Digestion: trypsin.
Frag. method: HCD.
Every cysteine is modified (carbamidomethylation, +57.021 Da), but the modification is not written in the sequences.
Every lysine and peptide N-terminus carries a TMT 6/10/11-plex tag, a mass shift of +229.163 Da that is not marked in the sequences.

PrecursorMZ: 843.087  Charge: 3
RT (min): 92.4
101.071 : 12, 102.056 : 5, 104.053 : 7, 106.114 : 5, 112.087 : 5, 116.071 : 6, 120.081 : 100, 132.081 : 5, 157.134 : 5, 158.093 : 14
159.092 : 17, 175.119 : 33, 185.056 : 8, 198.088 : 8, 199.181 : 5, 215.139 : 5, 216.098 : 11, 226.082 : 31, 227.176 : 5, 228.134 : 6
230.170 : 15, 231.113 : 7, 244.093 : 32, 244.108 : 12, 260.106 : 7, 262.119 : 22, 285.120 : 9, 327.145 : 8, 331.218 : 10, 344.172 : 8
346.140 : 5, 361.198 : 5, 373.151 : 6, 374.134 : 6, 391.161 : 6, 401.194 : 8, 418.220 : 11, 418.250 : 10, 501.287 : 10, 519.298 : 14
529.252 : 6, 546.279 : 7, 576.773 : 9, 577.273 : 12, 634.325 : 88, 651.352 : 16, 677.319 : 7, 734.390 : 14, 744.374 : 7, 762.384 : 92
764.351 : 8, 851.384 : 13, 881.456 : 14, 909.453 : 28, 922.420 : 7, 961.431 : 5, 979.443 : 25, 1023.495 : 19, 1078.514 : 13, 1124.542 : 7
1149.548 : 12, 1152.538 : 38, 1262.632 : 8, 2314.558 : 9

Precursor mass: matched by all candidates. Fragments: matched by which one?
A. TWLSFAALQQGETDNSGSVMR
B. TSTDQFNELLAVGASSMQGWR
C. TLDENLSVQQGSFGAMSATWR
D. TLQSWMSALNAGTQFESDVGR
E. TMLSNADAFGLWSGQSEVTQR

TSTDQFNELLAVGASSMQGWR, choice B. Matched fragment ions of the b and y series: 2 for A, 20 for B, 3 for C, 2 for D and 2 for E.

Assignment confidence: 99%
Marked peaks: 175.119 is y1 | 361.198 is y2 | 418.220 is y3 | 546.279 is y4 | 677.319 is y5 | 764.351 is y6 | 851.384 is y7 | 922.420 is y8 | 979.443 is y9 | 1078.514 is y10 | 1149.548 is y11 | 1262.632 is y12 | 331.218 is b1 | 418.250 is b2 | 519.298 is b3 | 634.325 is b4 | 762.384 is b5 | 909.453 is b6 | 1023.495 is b7 | 1152.538 is b8 | 158.093 is y1-NH3 | 344.172 is y2-NH3 | 401.194 is y3-NH3 | 529.252 is y4-NH3 | 961.431 is y9-H2O | 501.287 is b3-H2O | 744.374 is b5-H2O | 734.390 is a5 | 881.456 is a6 | 1124.542 is a8 | 198.088 is int. GAS-H2O | 199.181 is int. LL-CO | 216.098 is int. GAS | 227.176 is int. LL | 228.134 is int. AVG | 244.093 is int. DQ | 244.108 is int. GW | 260.106 is int. MQ | 262.119 is int. FN | 391.161 is int. DQF | 101.071 is Q immonium | 102.056 is E immonium | 104.053 is M immonium | 112.087 is R-NH3 immonium | 120.081 is F immonium | 159.092 is W immonium | 230.170 is tag ion